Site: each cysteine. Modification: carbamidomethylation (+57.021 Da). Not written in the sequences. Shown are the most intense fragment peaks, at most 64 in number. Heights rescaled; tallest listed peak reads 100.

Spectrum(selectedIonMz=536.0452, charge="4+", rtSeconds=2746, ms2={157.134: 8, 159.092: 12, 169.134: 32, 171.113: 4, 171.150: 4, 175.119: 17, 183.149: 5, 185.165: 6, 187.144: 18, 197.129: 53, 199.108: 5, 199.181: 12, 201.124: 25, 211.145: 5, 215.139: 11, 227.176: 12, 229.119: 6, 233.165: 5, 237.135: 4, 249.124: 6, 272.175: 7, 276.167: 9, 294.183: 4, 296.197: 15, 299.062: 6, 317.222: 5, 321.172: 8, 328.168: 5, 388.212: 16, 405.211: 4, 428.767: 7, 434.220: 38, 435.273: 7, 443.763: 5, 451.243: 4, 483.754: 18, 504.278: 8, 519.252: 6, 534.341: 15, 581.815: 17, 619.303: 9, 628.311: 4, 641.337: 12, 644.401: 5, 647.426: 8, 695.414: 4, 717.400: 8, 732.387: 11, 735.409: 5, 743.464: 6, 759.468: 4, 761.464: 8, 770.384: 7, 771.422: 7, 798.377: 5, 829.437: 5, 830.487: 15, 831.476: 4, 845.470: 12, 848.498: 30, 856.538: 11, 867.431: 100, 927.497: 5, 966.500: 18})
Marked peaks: y1 +R (175.119) | y2 +T (276.167) | y3 +E (405.211) | y4 +V (504.278) | y5 +H (641.337) | y5++ (321.172) | y6 +E (770.384) | y7 +P (867.431) | y7++ (434.220) | y8 +V (966.500) | y8++ (483.754) | y10++ +PV (581.815) | y10+++ (388.212) | b4 (435.273) | b5 +V (534.341) | b6 +L (647.426) | b7 +N (761.464) | b8 +S (848.498) | b7-H2O (743.464) | b8-H2O (830.487) | b8-NH3 (831.476) | a2 (157.134) | internal PV-CO (169.134) | internal PV (197.129) | internal VE-CO (201.124) | internal VE (229.119) | internal HV (237.135) | internal PVV (296.197) | internal MPV (328.168)
Rank 1: LALHVLNSMPVVPEHVETR
Certainty: 0.99
Alternative assignments: none close
Chemical formula: C95H157N27O27S
Monoisotopic mass: 2140.1463 Da
Mass error: +2.5 ppm
Intensity explained: 68%
Backbone bonds with an ion: 14 of 18
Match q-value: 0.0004
Neutral mass: 2140.152 Da

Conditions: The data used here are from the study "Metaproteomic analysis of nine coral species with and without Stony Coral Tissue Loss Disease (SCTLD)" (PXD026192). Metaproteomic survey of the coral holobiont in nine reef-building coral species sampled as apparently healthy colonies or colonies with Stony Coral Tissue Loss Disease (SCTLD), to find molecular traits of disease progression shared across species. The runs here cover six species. Recorded for this sample: organism: Meandrina meandrites; material: coral nubbin (tissue with skeleton). Digestion of the proteins employed trypsin. Which instrument? Orbitrap Fusion Lumos.